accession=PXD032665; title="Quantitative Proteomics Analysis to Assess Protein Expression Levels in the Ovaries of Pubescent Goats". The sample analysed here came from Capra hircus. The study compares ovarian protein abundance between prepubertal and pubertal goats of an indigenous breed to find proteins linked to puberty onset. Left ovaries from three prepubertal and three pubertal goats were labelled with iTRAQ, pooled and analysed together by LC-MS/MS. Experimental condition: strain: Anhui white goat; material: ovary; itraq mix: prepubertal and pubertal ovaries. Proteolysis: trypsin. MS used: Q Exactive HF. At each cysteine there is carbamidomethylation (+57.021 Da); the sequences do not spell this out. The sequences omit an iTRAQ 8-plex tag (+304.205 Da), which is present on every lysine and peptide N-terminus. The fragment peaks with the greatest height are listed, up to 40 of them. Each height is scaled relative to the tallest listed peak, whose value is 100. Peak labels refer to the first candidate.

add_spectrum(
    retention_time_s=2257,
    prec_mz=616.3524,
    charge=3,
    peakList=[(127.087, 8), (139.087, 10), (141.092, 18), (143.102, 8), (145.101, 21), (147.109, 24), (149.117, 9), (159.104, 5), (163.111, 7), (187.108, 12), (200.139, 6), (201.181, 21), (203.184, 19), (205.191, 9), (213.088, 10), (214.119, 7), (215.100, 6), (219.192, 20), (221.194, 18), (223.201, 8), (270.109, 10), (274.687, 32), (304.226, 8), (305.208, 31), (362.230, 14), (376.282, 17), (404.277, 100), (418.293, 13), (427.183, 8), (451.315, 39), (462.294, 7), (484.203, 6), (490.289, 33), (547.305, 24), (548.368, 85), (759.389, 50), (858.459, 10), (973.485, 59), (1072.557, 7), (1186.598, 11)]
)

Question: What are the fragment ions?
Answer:
mz,ion
451.32,y(1) +K
548.37,y(2) +P
274.69,y(2)++
362.23,b(1) +G
490.29,b(2) +Q
547.31,b(3) +G
759.39,b(5) +PD
858.46,b(6) +V
973.49,b(7) +D
1072.56,b(8) +V
1186.60,b(9) +N
462.29,a(2)
187.11,int(DV-CO)
213.09,int(PD)
214.12,int(VN)
215.10,int(DV)
270.11,int(GPD)
427.18,int(PDVD)
305.21,intact tag

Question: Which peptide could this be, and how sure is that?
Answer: GQGPDVDVNLPK 0.99